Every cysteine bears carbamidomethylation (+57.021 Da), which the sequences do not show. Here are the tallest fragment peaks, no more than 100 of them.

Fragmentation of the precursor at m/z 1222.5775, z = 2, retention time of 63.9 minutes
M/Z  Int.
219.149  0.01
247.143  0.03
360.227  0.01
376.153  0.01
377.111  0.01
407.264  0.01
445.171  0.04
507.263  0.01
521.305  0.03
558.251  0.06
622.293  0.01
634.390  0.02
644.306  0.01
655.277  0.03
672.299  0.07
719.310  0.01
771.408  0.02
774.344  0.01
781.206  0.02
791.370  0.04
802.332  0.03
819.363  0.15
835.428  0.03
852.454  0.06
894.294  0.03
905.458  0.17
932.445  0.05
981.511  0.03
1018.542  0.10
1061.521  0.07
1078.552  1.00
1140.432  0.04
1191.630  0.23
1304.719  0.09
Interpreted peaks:
ion	m/z
y3 +FIK	407.264
y4 +N	521.305
y5 +L	634.390
y6 +W[Dioxidation]	852.454
y7 +E	981.511
y8 +P	1078.552
y9 +I	1191.630
y10 +I	1304.719
b2 +VF	247.143
b3 +I	360.227
b4 +M[Oxidation]	507.263
b5 +D	622.293
b9	1140.432
y6-NH3	835.428
y8-NH3	1061.521
b6-NH3	719.310
a2	219.149
internal IM[Oxidation]D	376.153
internal M[Oxidation]DN	377.111
internal PEW[Dioxidation]	445.171
internal IPEW[Dioxidation]	558.251
internal PEW[Dioxidation]LN	672.299
internal PEW[Dioxidation]LNF	819.363
Best hit: VFIM[Oxidation]DNCEDIIPEW[Dioxidation]LNFIK
How sure: highly likely, 90%
Could also be: n/a
Theoretical neutral mass: 2443.1440 Da | Error: -1.4 ppm | Cleavages seen: 12 of 18 | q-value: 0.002 | Observed mass: 2443.140 Da

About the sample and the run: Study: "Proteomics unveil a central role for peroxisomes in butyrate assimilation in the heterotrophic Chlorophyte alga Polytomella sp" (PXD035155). Sample organism: Polytomella sp. SAG 198.80. Conditions of this sample: strain: SAG 198.80; material: cells; medium: HBP medium with butyrate (1 gC/L); time: exponential growth phase. Proteins were subjected to digestion with trypsin. Source instrument: Q Exactive HF.